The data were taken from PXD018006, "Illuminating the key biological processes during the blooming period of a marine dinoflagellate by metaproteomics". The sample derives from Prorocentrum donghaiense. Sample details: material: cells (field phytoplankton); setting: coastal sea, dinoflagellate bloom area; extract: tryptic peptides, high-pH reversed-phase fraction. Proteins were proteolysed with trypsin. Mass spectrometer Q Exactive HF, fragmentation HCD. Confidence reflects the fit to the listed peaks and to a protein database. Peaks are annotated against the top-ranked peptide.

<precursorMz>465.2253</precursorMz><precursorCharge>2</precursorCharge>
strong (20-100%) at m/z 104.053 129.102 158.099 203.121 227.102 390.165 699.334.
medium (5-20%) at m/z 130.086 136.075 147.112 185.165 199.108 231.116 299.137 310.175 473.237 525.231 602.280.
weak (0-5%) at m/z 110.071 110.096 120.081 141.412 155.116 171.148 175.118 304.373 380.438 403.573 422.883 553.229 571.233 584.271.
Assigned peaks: 147.112 is y1 | 310.175 is y2 | 473.237 is y3 | 602.280 is y4 | 699.334 is y5 | 231.116 is b2 | 129.102 is y1-H2O | 130.086 is y1-NH3 | 584.271 is y4-H2O | 203.121 is a2 | 199.108 is int(PE-CO) | 227.102 is int(PE) | 390.165 is int(PEY) | 553.229 is int(PEYY) | 104.053 is immonium M | 136.075 is immonium Y
Suggested sequence: MVPEYYK [99%]
PTMs: none
Calculated mass: 928.4364 Da
Share of listed intensity explained: 78%
Bond coverage: 5 of 6
From protein: Chlorophyll a-chlorophyll c2-peridinin-protein (acpPC, A0A2U8YM03)
Residues: 199-205
Cleavage: one end was not made by the enzyme
Residues the ladder does not order: M1-V2